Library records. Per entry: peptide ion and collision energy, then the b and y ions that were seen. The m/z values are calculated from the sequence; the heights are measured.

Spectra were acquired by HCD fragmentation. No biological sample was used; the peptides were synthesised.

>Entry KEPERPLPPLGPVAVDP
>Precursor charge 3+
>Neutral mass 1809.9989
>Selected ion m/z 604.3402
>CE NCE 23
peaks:
116.071/90 [y1]
231.098/39 [y2]
258.145/1 [b2]
330.166/1 [y3]
401.203/1 [y4]
579.338/4 [b10++]
607.848/10 [b11++]
656.375/2 [b12++]
705.909/22 [b13++]
741.427/48 [b14++]
790.962/64 [b15++]
848.475/100 [b16++]
850.478/3 [b7]

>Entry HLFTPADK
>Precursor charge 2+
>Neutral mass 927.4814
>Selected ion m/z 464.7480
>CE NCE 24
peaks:
147.113/23 [y1]
251.150/100 [b2]
262.140/17 [y2]
298.663/2 [b5++]
333.177/2 [y3]
334.182/1 [b6++]
396.219/1 [y7++]
398.219/8 [b3]
430.230/34 [y4]
499.266/13 [b4]
531.277/12 [y5]
596.319/1 [b5]
667.356/8 [b6]
678.346/80 [y6]
782.383/15 [b7]
791.430/33 [y7]

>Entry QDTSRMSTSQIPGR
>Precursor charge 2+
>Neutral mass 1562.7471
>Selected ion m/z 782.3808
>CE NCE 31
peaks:
175.119/6 [y1]
329.193/19 [y3]
442.277/5 [y4]
588.274/3 [b5]
660.838/100 [y12++]
718.352/4 [y13++]
845.448/6 [y8]
976.488/6 [y9]
1122.484/6 [b10]
1235.568/18 [b11]

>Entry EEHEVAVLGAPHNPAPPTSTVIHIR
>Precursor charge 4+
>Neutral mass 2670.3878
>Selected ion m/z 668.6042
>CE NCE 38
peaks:
175.119/38 [y1]
213.135/22 [y3++]
259.092/2 [b2]
269.677/16 [y4++]
288.203/25 [y2]
319.211/8 [y5++]
369.735/6 [y6++]
396.151/47 [b3]
397.688/4 [b7++]
413.251/7 [y7++]
425.262/73 [y3]
454.230/6 [b8++]
461.893/4 [b13+++]
463.775/2 [y8++]
482.740/4 [b9++]
512.301/19 [y9++]
518.259/10 [b10++]
525.194/43 [b4]
538.346/100 [y4]
560.827/71 [y10++]
616.308/2 [b18+++]
624.262/28 [b5]
635.315/12 [b12++]
637.414/38 [y5]
645.318/21 [b19+++]
692.336/46 [b13++]
695.299/43 [b6]
738.462/27 [y6]
740.863/6 [b14++]
776.381/42 [b15++]
794.368/36 [b7]
818.950/1 [y15++]
824.908/1 [b16++]
825.494/44 [y7]
907.452/9 [b8]
926.542/24 [y8]
964.473/9 [b9]
1023.595/37 [y9]
1035.510/12 [b10]
1120.647/18 [y10]
1191.684/1 [y11]
1269.622/1 [b12]
1288.737/7 [y12]
1383.665/1 [b13]
1402.780/2 [y13]
1551.755/3 [b15]

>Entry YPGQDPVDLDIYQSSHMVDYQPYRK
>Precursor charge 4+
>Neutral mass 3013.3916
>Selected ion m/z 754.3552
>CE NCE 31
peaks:
147.113/26 [y1]
261.123/18 [b2]
446.203/9 [b4]
466.277/14 [y3]
561.230/56 [b5]
563.330/100 [y4]
601.282/8 [y14+++]
658.283/10 [b6]
668.827/9 [y10++]
691.389/19 [y5]
712.343/21 [y11++]
755.859/34 [y12++]
757.352/21 [b7]
819.888/18 [y13++]
854.452/35 [y6]
872.378/59 [b8]
901.420/51 [y14++]
957.962/13 [y15++]
985.463/11 [b9]
1015.475/32 [y16++]
1068.547/16 [y8]
1072.017/9 [y17++]
1080.981/8 [b19++]
1100.490/66 [b10]
1129.531/10 [y18++]
1162.512/7 [b20++]
1199.588/10 [y9]
1227.592/10 [y20++]

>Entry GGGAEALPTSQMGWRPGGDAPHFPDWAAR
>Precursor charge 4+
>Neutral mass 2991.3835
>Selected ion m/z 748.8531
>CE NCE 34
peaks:
115.050/5 [b2]
172.072/30 [b3]
175.119/35 [y1]
243.109/29 [b4]
246.156/6 [y2]
366.182/4 [y9+++]
372.151/18 [b5]
431.714/4 [y7++]
443.188/41 [b6]
500.243/20 [y8++]
503.272/65 [y4]
548.770/18 [y9++]
556.273/19 [b7]
584.288/18 [y10++]
618.299/5 [y5]
675.316/9 [y18+++]
715.352/90 [y6]
747.013/9 [y20+++]
747.350/20 [y14++]
792.371/10 [b24+++]
813.047/100 [y22+++]
825.400/18 [y15++]
850.741/9 [y23+++]
862.421/52 [y7]
918.440/9 [y16++]
946.951/23 [y17++]
999.480/12 [y8]
1012.471/14 [y18++]
1076.500/12 [y19++]
1120.016/33 [y20++]
1167.569/17 [y10]
1170.540/28 [y21++]
1219.066/18 [y22++]
1493.692/6 [y14]

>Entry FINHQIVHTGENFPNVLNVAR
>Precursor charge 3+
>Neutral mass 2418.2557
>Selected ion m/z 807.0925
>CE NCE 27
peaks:
175.119/4 [y1]
246.156/3 [y2]
261.160/5 [b2]
345.224/1 [y3]
375.203/3 [b3]
441.761/20 [y8++]
459.267/7 [y4]
495.269/9 [b8++]
512.262/4 [b4]
515.296/6 [y9++]
545.793/9 [b9++]
572.352/11 [y5]
574.304/4 [b10++]
638.825/15 [b11++]
640.320/8 [b5]
671.420/5 [y6]
695.847/43 [b12++]
715.873/3 [y13++]
753.404/9 [b6]
769.381/56 [b13++]
784.402/12 [y14++]
785.463/8 [y7]
817.907/2 [b14++]
833.937/4 [y15++]
852.473/15 [b7]
874.929/4 [b15++]
882.516/100 [y8]
890.479/5 [y16++]
924.463/4 [b16++]
954.508/9 [y17++]
981.005/3 [b17++]
989.532/7 [b8]
1023.037/7 [y18++]
1029.584/11 [y9]
1038.026/2 [b18++]
1080.059/13 [y19++]
1087.561/1 [b19++]
1090.579/1 [b9]
1123.079/1 [b20++]
1143.627/10 [y10]
1272.670/3 [y11]
1276.643/1 [b11]
1329.691/10 [y12]
1390.686/3 [b12]
1430.739/6 [y13]
1537.755/5 [b13]
1567.798/1 [y14]

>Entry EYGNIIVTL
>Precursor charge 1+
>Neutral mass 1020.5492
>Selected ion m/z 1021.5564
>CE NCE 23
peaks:
233.150/5 [y2]
293.113/1 [b2]
332.218/2 [y3]
350.135/1 [b3]
445.302/8 [y4]
464.178/19 [b4]
558.386/4 [y5]
577.262/93 [b5]
690.346/100 [b6]
729.451/4 [y7]
789.414/97 [b7]
890.462/35 [b8]
892.514/1 [y8]